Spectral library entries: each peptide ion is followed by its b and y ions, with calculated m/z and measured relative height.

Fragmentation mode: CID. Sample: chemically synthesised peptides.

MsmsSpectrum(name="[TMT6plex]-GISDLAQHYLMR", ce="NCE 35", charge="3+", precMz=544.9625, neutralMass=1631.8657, productMz=np.array([175.119, 306.159, 360.187, 400.276, 419.243, 424.216, 459.734, 487.308, 516.276, 526.290, 573.790, 582.307, 602.335, 607.822, 617.306, 664.364, 673.848, 715.419, 719.366, 729.884, 786.456, 847.424, 914.514, 918.461]), intensity=np.array([5, 6, 27, 4, 18, 7, 8, 8, 97, 34, 2, 51, 100, 22, 3, 19, 4, 31, 52, 6, 22, 13, 27, 3]), ann=["y(1)", "y(2)", "y(5)^2", "b(2)", "y(3)", "y(6)^2", "y(7)^2", "b(3)", "y(8)^2", "b(8)^2", "y(9)^2", "y(4)", "b(4)", "b(9)^2", "y(10)^2", "b(10)^2", "y(11)^2", "b(5)", "y(5)", "b(11)^2", "b(6)", "y(6)", "b(7)", "y(7)"])

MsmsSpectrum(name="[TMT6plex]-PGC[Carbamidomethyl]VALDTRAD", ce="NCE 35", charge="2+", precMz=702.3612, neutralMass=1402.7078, productMz=np.array([462.231, 544.275, 577.258, 600.324, 635.842, 643.344, 690.342, 714.381, 761.379, 827.465, 860.447, 942.492, 1043.539]), intensity=np.array([91, 3, 2, 8, 12, 11, 2, 4, 3, 5, 2, 100, 1]), ann=["y(4)", "b(3)", "y(5)", "b(9)^2", "b(10)^2", "b(4)", "y(6)", "b(5)", "y(7)", "b(6)", "y(8)", "b(7)", "b(8)"])

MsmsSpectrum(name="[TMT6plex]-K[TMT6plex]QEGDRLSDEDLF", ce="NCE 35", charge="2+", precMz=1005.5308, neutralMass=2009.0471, productMz=np.array([586.843, 587.428, 643.385, 686.901, 715.487, 744.415, 808.936, 844.529, 866.449, 901.551, 922.991, 994.484, 1016.578, 1166.532, 1172.679]), intensity=np.array([3, 5, 1, 2, 3, 65, 6, 9, 100, 2, 15, 8, 20, 7, 1]), ann=["b(6)^2", "b(1)", "b(7)^2", "b(8)^2", "b(2)", "b(9)^2", "b(10)^2", "b(3)", "b(11)^2", "b(4)", "b(12)^2", "y(8)", "b(5)", "y(10)", "b(6)"])

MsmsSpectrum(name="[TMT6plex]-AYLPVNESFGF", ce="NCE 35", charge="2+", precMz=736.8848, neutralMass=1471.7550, productMz=np.array([223.108, 370.176, 457.208, 464.271, 577.355, 586.251, 700.294, 773.476, 887.519, 896.415, 1009.499, 1016.561, 1103.593, 1250.662]), intensity=np.array([2, 12, 15, 10, 100, 6, 15, 38, 12, 75, 6, 37, 27, 2]), ann=["y(2)", "y(3)", "y(4)", "b(2)", "b(3)", "y(5)", "y(6)", "b(5)", "b(6)", "y(8)", "y(9)", "b(7)", "b(8)", "b(9)"])

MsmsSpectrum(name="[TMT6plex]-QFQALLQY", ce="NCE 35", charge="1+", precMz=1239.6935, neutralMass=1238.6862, productMz=np.array([358.229, 505.297, 633.356, 704.393, 817.477, 882.472, 930.561, 1058.620]), intensity=np.array([3, 9, 30, 48, 92, 1, 95, 100]), ann=["b(1)", "b(2)", "b(3)", "b(4)", "b(5)", "y(7)", "b(6)", "b(7)"])

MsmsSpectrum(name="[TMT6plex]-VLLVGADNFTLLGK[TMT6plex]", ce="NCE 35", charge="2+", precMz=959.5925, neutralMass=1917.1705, productMz=np.array([329.239, 376.276, 433.297, 442.323, 511.316, 546.381, 555.407, 568.829, 604.348, 632.859, 654.475, 659.465, 682.393, 711.497, 738.935, 760.513, 782.534, 795.477, 897.561, 907.581, 1011.604, 1021.624, 1136.651, 1158.672, 1207.688, 1259.720, 1264.710, 1363.778, 1372.804, 1476.862, 1485.888, 1542.909, 1589.946]), intensity=np.array([30, 31, 32, 61, 3, 27, 83, 1, 2, 4, 59, 17, 2, 28, 4, 29, 16, 4, 54, 22, 10, 55, 26, 15, 17, 12, 100, 49, 12, 24, 18, 9, 22]), ann=["b(1)", "y(1)", "y(2)", "b(2)", "y(7)^2", "y(3)", "b(3)", "y(8)^2", "y(9)^2", "y(10)^2", "b(4)", "y(4)", "y(11)^2", "b(5)", "y(12)^2", "y(5)", "b(6)", "y(13)^2", "b(7)", "y(6)", "b(8)", "y(7)", "y(8)", "b(9)", "y(9)", "b(10)", "y(10)", "y(11)", "b(11)", "y(12)", "b(12)", "b(13)", "y(13)"])

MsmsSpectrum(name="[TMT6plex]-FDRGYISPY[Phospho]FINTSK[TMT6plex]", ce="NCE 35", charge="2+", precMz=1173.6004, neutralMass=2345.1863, productMz=np.array([376.276, 377.239, 463.308, 492.266, 564.355, 591.294, 639.820, 648.367, 678.398, 683.336, 704.829, 705.388, 739.878, 778.363, 791.482, 821.410, 834.905, 849.921, 868.451, 891.926, 927.971, 938.551, 942.450, 981.536, 985.966, 1068.568, 1165.620, 1181.581, 1278.633, 1365.665, 1408.650, 1478.749, 1555.718, 1641.813, 1668.802, 1698.834, 1782.845, 1854.935, 1883.893, 1969.962, 1970.925]), intensity=np.array([64, 14, 13, 34, 12, 1, 2, 15, 25, 36, 5, 10, 3, 2, 17, 5, 5, 19, 28, 9, 53, 17, 7, 90, 16, 91, 2, 9, 100, 79, 12, 19, 8, 7, 14, 11, 8, 16, 2, 2, 3]), ann=["y(1)", "b(1)", "y(2)", "b(2)", "y(3)", "y(7)^2", "y(8)^2", "b(3)", "y(4)", "y(9)^2", "b(9)^2", "b(4)", "y(10)^2", "b(10)^2", "y(5)", "y(11)^2", "b(11)^2", "y(12)^2", "b(5)", "b(12)^2", "y(13)^2", "y(6)", "b(13)^2", "b(6)", "b(14)^2", "b(7)", "b(8)", "y(7)", "y(8)", "y(9)", "b(9)", "y(10)", "b(10)", "y(11)", "b(11)", "y(12)", "b(12)", "y(13)", "b(13)", "y(14)", "b(14)"])

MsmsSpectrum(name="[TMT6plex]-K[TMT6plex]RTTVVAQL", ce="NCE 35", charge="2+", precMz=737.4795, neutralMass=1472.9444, productMz=np.array([260.160, 473.316, 522.850, 572.384, 587.428, 607.903, 671.932, 743.529, 887.531, 1044.693, 1143.761, 1214.798]), intensity=np.array([1, 9, 24, 42, 7, 53, 100, 2, 6, 5, 10, 13]), ann=["y(2)", "b(4)^2", "b(5)^2", "b(6)^2", "b(1)", "b(7)^2", "b(8)^2", "b(2)", "y(8)", "b(5)", "b(6)", "b(7)"])

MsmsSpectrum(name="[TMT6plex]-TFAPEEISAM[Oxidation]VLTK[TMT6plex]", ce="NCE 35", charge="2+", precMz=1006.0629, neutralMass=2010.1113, productMz=np.array([331.218, 376.276, 477.323, 478.286, 549.323, 590.407, 646.376, 689.476, 731.905, 775.419, 836.511, 904.461, 907.548, 994.580, 1017.545, 1104.578, 1107.665, 1175.615, 1236.707, 1322.650, 1365.750, 1421.718, 1462.802, 1533.840, 1534.802, 1635.850, 1680.908]), intensity=np.array([13, 21, 25, 38, 95, 25, 1, 14, 4, 18, 8, 43, 9, 21, 25, 14, 19, 15, 12, 10, 2, 14, 100, 17, 19, 11, 12]), ann=["b(1)", "y(1)", "y(2)", "b(2)", "b(3)", "y(3)", "b(4)", "y(4)", "y(11)^2", "b(5)", "y(5)", "b(6)", "y(6)", "y(7)", "b(7)", "b(8)", "y(8)", "b(9)", "y(9)", "b(10)", "y(10)", "b(11)", "y(11)", "y(12)", "b(12)", "b(13)", "y(13)"])